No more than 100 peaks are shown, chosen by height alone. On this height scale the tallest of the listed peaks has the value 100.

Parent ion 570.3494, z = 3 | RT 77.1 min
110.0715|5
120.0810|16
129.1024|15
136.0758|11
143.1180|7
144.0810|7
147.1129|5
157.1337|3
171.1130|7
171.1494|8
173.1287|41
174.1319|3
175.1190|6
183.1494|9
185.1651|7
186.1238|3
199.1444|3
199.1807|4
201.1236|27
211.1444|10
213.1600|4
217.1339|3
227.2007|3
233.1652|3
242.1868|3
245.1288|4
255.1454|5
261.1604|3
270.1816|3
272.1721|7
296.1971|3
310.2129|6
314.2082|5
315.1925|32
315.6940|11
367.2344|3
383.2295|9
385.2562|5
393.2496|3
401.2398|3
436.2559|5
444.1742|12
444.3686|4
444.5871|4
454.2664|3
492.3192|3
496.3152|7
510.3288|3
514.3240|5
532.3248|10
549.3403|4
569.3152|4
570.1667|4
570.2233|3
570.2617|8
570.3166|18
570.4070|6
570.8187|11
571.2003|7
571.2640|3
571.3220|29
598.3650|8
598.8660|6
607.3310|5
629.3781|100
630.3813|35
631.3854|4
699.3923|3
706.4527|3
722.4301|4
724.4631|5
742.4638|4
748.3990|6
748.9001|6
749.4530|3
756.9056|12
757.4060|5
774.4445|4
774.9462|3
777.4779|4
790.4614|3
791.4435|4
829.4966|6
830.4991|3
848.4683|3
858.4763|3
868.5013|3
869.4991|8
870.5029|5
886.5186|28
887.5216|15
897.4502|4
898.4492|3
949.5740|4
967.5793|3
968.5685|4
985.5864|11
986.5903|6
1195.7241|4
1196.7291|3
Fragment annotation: y1 175.1190, y2 272.1721, y3 385.2562, y4 532.3248, y5 629.3781, y5++ 315.1925, y6 742.4638, y7 829.4966, y8 886.5186, y9 985.5864, y11 1195.7241, y11++ 598.3650, b2 201.1236, b3 314.2082, b4 401.2398, b5 514.3240, b7 724.4631, b10 967.5793, y2-NH3 255.1454, y8-H2O 868.5013, b3-H2O 296.1971, b4-H2O 383.2295, b5-H2O 496.3152, b7-H2O 706.4527, b10-H2O 949.5740, a2 173.1287, LP-CO internal 183.1494, LV-CO internal 185.1651, LP internal 211.1444, LV internal 213.1600, PF-CO internal 217.1339, FL-CO internal 233.1652, PF internal 245.1288, FL internal 261.1604, LVG internal 270.1816, PLV internal 310.2129, PLVG internal 367.2344, PLVGS internal 454.2664, Imm-F 120.0810, a2 isotope 174.1319, y5++ isotope 315.6940, y11++ isotope 598.8660, y5 isotope 630.3813, y5 2nd isotope 631.3854, y7 isotope 830.4991, y8 isotope 887.5216, y9 isotope 986.5903, y11 isotope 1196.7291
Top hit: SLLSLPLVGSLPFLPR, 99%
Precursor error: -1.4 ppm
Backbone bonds with an ion: 13 of 15
Protein: Steroid 17-alpha-hydroxylase/17,20 lyase (CYP17A1, P05093)
Protein positions: 30-45
Neutral mass: 1708.026 Da

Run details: The sample analysed here came from Homo sapiens. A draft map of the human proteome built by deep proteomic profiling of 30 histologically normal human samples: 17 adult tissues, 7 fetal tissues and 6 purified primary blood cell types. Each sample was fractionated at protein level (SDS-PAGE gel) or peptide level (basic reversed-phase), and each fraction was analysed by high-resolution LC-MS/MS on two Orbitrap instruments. Conditions of this sample: clinical group: histologically normal; time: fetal; material: testis; extract: SDS-PAGE gel protein fractionation; method: gel fractionation, LTQ Orbitrap Velos; fraction: 11. Digestion: trypsin. Fragmentation method: HCD.